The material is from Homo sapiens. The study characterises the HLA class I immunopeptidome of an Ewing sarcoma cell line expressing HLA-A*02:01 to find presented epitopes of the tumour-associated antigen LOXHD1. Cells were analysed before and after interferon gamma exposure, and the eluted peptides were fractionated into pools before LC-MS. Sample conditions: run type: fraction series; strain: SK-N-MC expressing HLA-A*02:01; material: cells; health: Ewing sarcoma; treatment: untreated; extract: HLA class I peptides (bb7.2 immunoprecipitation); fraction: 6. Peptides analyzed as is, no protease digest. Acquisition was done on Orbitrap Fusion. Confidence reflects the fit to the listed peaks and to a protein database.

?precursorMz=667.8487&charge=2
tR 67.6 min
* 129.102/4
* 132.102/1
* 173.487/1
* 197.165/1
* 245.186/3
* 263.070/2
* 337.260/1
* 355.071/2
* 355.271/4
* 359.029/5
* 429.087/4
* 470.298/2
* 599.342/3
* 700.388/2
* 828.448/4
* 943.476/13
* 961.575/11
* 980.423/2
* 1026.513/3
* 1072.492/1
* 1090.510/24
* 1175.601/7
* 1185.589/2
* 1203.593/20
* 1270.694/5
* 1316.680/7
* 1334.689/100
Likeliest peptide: KLIDETQDM(ox)LL (confidence 99%)
Formula: C57H99N13O21S
Monoisotopic mass: 1333.6799 Da
Precursor mass error: +2.2 ppm
Matched intensity: 82%
Cleavages seen: 8 of 10
Protein: E3 ubiquitin-protein ligase UBR4 (UBR4, Q5T4S7)
Residues: 4282-4292
Protein's organism: Homo sapiens
Precursor neutral mass: 1333.683 Da
Residues the ladder does not order: K1-I3
Interpreted peaks:
132.102: y1+
245.186: y2+
337.260: b3-H2O+
355.271: b3+
470.298: b4+
599.342: b5+
700.388: b6+
828.448: b7+
943.476: b8+
980.423: y8+
1026.513: b9-CH4SO+
1072.492: b9-H2O+
1090.510: b9+
1175.601: a10+
1185.589: b10-H2O+
1203.593: b10+
1334.689: prec+